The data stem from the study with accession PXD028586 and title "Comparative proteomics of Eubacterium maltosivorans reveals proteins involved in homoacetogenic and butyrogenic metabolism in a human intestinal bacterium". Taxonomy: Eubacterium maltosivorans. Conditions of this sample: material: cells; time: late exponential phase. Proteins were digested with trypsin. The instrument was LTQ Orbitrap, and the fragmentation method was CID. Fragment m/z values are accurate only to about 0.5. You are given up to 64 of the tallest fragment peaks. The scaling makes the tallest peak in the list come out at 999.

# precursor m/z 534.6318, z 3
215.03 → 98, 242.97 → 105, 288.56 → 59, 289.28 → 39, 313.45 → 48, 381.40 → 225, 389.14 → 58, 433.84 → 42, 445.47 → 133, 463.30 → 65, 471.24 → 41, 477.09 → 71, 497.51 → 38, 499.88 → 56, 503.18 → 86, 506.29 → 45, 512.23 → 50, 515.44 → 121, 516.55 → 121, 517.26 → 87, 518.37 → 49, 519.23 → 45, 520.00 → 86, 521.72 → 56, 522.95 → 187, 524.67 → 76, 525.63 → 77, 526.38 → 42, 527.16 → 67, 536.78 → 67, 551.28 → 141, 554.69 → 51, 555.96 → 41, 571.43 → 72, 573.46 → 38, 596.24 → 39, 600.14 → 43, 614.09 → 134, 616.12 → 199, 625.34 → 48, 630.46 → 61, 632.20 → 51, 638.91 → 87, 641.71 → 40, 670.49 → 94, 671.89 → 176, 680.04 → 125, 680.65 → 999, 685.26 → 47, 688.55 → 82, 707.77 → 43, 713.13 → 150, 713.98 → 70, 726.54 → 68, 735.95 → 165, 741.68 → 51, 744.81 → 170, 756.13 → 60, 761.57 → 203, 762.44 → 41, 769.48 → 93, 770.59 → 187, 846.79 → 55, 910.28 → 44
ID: LEEELVKPIYNVR [secure]
Modifications: none
Precursor error: -5.5 ppm
Intensity explained: 44%
Protein: CO-methylating acetyl-CoA synthase (cdhC, A0A4P9CC37)
Protein's organism: Eubacterium maltosivorans
Order not shown by the fragments: E4-L5, P8-I9, Y10-R13
Peak assignments: 215.03 [a2], 242.97 [b2], 381.40 [y6²⁺], 445.47 [y7²⁺], 517.26 [b9-H2O²⁺], 526.38 [b9²⁺], 551.28 [y4 or y9²⁺], 596.24 [b5-H2O], 614.09 [b5], 616.12 [y10²⁺], 680.65 [y11²⁺], 713.13 [b6], 713.98 [b6 iso1], 735.95 [y12-H2O²⁺], 744.81 [y12²⁺]